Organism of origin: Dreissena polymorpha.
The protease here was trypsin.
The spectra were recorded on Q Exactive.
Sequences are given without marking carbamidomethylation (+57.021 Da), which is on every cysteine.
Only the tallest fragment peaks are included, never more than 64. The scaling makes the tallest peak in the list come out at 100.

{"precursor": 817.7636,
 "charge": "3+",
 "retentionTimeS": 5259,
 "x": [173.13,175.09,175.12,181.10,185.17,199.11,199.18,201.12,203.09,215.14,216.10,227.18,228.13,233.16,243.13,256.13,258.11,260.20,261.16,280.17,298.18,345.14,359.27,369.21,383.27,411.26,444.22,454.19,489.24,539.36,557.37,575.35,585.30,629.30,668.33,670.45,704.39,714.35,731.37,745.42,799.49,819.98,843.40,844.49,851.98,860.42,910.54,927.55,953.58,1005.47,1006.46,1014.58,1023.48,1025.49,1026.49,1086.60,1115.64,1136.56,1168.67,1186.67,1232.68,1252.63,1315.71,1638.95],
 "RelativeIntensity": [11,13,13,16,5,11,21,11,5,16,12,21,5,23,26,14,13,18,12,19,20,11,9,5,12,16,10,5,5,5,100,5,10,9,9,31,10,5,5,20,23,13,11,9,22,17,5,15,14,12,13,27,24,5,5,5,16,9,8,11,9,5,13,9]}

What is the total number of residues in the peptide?
It has 22 residues.

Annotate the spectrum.
260.20  y2 +IK
359.27  y3 +V
557.37  y5 +PT
670.45  y6 +I
799.49  y7 +E
927.55  y8 +Q
1014.58  y9 +S
1115.64  y10 +T
1186.67  y11 +A
1315.71  y12 +E
261.16  b2 +LF
489.24  b5 +GGN
731.37  b7 +LE
860.42  b8 +E
1023.48  b9 +Y
1136.56  b10 +I
539.36  y5-H2O
910.54  y8-NH3
1168.67  y11-H2O
585.30  b6-NH3
714.35  b7-NH3
843.40  b8-NH3
1005.47  b9-H2O
1006.46  b9-NH3
233.16  a2
173.13  internal TV-CO
181.10  internal PT-H2O
199.11  internal PT
201.12  internal TV
215.14  internal LE-CO
216.10  internal SQ
228.13  internal NL
243.13  internal LE
258.11  internal QE
280.17  internal PTV-H2O
298.18  internal PTV
345.14  internal SQE
411.26  internal IPTV

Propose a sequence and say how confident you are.
1) LFGGNLEEYIEATSQEIPTVIK	99%

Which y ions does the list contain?
y2, y3, y5, y6, y7, y8, y9, y10, y11 and y12.